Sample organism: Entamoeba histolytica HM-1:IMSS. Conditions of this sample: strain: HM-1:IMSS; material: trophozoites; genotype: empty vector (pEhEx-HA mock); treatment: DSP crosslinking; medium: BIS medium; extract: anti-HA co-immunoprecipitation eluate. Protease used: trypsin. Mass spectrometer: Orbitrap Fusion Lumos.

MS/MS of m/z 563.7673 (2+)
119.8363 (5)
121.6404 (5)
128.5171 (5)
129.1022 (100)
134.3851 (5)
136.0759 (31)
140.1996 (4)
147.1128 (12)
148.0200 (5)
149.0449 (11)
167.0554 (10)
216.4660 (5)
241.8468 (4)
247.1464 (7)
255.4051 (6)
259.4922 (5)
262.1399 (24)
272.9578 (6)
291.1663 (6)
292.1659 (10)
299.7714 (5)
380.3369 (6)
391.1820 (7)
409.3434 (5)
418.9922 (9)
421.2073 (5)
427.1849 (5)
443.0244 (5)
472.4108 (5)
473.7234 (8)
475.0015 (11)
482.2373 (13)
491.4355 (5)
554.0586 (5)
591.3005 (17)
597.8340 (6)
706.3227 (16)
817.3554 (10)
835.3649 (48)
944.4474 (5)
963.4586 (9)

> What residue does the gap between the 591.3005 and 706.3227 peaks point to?
The residue mass of aspartate (D) is 115.0269, which matches the gap of 115.0222.

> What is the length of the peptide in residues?
Residues: 9.

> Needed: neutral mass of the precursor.
The expression (m/z − 1.00728) × 2 evaluates to 1125.520 Da.

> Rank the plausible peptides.
YKEDTVEDK, 0.99

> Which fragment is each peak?
y1-H2O+: 129.1022
imm(Y): 136.0759
y1+: 147.1128
y2+: 262.1399
b2+: 292.1659
y3+: 391.1820
b3+: 421.2073
y8-NH3++: 473.7234
y8++: 482.2373
y5+: 591.3005
y6+: 706.3227
y7-H2O+: 817.3554
y7+: 835.3649
y8+: 963.4586

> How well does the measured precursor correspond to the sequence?
That is an error of +0.9 ppm, since the calculated m/z is 563.7668.